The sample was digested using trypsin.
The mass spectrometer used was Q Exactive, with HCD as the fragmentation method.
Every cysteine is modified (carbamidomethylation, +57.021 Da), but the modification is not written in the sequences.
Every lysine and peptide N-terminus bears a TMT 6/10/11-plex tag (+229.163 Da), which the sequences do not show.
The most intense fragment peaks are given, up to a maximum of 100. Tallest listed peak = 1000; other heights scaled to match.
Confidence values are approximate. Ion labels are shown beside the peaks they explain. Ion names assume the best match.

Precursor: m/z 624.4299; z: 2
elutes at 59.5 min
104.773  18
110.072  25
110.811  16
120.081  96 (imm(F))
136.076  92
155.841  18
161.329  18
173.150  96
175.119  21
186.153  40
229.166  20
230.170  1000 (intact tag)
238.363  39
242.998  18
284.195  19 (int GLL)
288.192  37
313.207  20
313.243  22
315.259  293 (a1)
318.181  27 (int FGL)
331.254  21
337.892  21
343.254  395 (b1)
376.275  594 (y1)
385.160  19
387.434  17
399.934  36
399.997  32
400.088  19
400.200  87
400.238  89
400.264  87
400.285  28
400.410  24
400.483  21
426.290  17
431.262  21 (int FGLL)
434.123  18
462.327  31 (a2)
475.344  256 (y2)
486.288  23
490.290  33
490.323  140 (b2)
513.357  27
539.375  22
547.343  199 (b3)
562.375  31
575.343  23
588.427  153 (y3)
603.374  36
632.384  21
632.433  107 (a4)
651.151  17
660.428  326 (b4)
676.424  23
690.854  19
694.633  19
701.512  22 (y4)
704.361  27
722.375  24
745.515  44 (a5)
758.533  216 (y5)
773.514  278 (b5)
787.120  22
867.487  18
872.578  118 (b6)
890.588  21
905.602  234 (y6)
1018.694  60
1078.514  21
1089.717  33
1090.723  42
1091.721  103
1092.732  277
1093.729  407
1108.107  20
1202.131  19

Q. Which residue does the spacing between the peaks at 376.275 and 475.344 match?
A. The match is valine (V): gap 99.069, residue mass 99.068.

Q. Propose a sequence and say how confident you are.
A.
  LFGLLVK (99%)

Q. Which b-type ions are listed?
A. b1, b2, b3, b4, b5 and b6.

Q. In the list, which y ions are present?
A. y1, y2, y3, y4, y5 and y6.